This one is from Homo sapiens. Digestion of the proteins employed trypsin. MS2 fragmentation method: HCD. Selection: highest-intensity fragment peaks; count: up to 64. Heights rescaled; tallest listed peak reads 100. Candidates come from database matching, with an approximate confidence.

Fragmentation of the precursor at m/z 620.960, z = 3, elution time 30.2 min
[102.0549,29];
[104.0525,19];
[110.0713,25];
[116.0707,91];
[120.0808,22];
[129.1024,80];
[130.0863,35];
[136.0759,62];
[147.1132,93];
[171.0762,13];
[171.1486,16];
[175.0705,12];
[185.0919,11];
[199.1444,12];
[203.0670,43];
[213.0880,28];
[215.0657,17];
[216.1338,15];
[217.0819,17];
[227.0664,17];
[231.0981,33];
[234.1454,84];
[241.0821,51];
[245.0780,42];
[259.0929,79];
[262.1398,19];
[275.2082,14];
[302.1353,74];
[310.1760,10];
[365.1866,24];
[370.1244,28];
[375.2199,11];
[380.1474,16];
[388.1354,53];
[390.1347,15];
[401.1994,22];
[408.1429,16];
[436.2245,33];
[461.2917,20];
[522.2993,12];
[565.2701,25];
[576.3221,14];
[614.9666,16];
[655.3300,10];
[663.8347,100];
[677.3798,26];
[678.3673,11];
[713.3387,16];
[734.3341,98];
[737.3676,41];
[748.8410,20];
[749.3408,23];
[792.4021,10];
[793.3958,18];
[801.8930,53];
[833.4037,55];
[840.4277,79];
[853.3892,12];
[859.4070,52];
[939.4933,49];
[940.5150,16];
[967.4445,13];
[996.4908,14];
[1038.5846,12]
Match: [Acetyl]-TDEFPRHGSNIEAMSK
Estimated confidence: 99%
Could also be: none
Explained intensity: 57%
Backbone bonds with an ion: 10 of 15
Source protein: Acetyl-CoA acetyltransferase, cytosolic (ACAT2, Q9BWD1)
Precursor neutral mass: 1859.858 Da
Residues the ladder does not order: P5-S9, N10-I11
Peak annotations:
663.8347  y12^2
147.1132  y1
116.0707  a1
234.1454  y2
129.1024  y1-H2O
259.0929  b2
801.8930  y14^2
388.1354  b3
859.4070  y15^2
241.0821  b2-H2O
245.0780  int. DE
737.3676  y13^2
130.0863  y1-NH3
436.2245  y4
231.0981  a2
102.0549  immonium E
370.1244  b3-H2O
565.2701  y5
110.0713  immonium H
365.1866  y3
749.3408  b13^2 isotope
120.0808  immonium F
748.8410  b13^2
104.0525  immonium M
227.0664  int. DE-H2O
217.0819  int. DE-CO
216.1338  y2-H2O
792.4021  y7
655.3300  y12-NH3^2